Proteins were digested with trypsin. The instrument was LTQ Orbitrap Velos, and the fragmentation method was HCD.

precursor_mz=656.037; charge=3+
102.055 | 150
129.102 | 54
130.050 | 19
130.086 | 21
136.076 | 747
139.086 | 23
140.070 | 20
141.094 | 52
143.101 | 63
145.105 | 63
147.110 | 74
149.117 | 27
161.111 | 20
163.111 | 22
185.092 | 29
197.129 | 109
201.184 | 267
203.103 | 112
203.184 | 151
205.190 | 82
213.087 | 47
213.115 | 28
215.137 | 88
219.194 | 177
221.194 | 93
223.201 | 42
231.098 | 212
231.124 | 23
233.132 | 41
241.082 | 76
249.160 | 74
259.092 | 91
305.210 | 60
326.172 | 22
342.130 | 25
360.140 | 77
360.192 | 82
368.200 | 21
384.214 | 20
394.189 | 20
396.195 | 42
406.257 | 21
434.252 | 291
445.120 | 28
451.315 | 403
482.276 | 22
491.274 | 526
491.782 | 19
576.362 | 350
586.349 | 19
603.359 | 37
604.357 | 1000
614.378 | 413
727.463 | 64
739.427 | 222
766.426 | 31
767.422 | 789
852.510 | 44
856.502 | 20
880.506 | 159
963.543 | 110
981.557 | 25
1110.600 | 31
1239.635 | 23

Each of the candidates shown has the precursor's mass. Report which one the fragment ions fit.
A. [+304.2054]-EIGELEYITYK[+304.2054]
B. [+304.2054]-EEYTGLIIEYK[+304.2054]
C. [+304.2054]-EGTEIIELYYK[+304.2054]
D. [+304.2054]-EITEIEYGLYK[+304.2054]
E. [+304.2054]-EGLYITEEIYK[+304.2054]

Option E.

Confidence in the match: 99%
Ion assignments:
| m/z | ion |
|---|---|
| 102.055 | imm. E |
| 136.076 | imm. Y |
| 197.129 | int(IT-H2O) |
| 203.103 | int(TE-CO) |
| 213.087 | int(TE-H2O) |
| 215.137 | int(IT) |
| 231.098 | int(TE) |
| 241.082 | int(EE-H2O) |
| 259.092 | int(EE) |
| 305.210 | whole tag |
| 342.130 | int(TEE-H2O) |
| 360.140 | int(TEE) |
| 406.257 | a1 |
| 434.252 | b1 |
| 451.315 | y1 |
| 491.274 | b2 |
| 576.362 | a3 |
| 586.349 | b3-H2O |
| 604.357 | b3 |
| 614.378 | y2 |
| 727.463 | y3 |
| 739.427 | a4 |
| 767.422 | b4 |
| 852.510 | a5 |
| 856.502 | y4 |
| 880.506 | b5 |
| 963.543 | b6-H2O |
| 981.557 | b6 |
| 1110.600 | b7 |
| 1239.635 | b8 |